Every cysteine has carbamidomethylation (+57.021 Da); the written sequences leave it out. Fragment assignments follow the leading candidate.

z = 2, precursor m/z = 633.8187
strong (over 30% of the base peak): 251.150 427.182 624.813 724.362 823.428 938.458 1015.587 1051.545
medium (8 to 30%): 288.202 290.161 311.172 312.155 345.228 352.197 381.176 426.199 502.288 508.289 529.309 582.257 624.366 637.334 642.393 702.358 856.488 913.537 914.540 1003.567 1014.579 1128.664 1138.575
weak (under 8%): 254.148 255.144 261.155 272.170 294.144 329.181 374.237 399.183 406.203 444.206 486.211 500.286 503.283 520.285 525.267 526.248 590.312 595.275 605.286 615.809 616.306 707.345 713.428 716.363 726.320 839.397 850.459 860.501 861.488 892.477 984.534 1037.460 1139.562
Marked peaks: 345.23 y3 +IGR, 508.29 y4 +Y, 637.33 y5 +E, 724.36 y6 +S, 823.43 y7 +V, 938.46 y8 +D, 1051.55 y9 +L, 1138.58 y10 +S, 329.18 b3 +QSL, 444.21 b4 +D, 707.35 y6-NH3, 311.17 b3-H2O, 312.16 b3-NH3, 426.20 b4-H2O, 427.18 b4-NH3, 525.27 b5-H2O, 526.25 b5-NH3, 624.81 prec-H2O^2
Peptide call: QSLDVSEYIGR
Chance of being right: 0.99
Next best: -
Molecular formula: C54H87N15O20; Precursor error: -1.8 ppm; Backbone bonds with an ion: 8 of 10; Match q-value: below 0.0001; Observed mass: 1265.623 Da; Order not fixed by the main ion series: I9-R11
Apparently also in the isolation window: HLTPTVLELGGK (2+), giving 251.15 b2, 261.16 y3, 352.20 b3, 374.24 y4, 503.28 y5, 913.54 y9, 1014.58 y10

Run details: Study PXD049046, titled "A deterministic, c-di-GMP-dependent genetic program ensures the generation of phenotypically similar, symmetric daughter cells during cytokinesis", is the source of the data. The sample was prepared from Myxococcus xanthus. Experimental condition: material: cells; treatment: biotin 100 µM and cephalexin 35 µg/ml; time: 4 h; medium: 1% CTT liquid medium; extract: streptavidin enrichment of biotinylated proteins, on-bead tryptic digest. The digestion used trypsin. Acquisition details: instrument Orbitrap Exploris 480, fragmentation HCD.